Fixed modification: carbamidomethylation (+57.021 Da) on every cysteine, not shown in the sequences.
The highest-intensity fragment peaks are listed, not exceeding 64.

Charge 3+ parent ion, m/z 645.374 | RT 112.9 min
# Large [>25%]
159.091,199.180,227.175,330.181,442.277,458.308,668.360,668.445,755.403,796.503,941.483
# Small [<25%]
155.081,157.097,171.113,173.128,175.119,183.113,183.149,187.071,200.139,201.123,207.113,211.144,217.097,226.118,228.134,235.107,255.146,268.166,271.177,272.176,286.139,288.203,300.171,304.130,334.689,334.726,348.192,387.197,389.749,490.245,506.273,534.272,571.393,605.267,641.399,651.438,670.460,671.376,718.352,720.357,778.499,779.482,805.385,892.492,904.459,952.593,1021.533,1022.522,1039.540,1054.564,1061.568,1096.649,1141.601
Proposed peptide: IILGTDGPAGSGVQPLGILR - 99%
PTMs: none
Calculated monoisotopic mass: 1933.0997 Da
Share of listed intensity explained: 38%
Bond coverage: 10 of 19
Protein match: Amidohydrolase domain protein (SPO0819, Q5LV83)
Order not fixed by the main ion series: L3-A9, G10-S11, G17-I18
Fragment assignments: y1 (175.119); a2 (199.180); internal GPA (226.118); b2 (227.175); internal PLG (268.166); y2-NH3 (271.177); y2 (288.203); y6++ (334.726); y4 (458.308); y5 (571.393); y6 (668.445); y7-NH3 (779.482); y7 (796.503); y9 (952.593); b12-H2O (1021.533); b12 (1039.540); y11 (1096.649)

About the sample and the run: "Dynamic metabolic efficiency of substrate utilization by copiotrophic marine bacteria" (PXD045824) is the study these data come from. Species in the dataset: Alteromonas macleodii and Ruegeria pomeroyi DSS-3. Recorded for this sample: strain: DSS-3; material: cells; medium: acetate. The digest was prepared with trypsin. Instrument used: Orbitrap Fusion.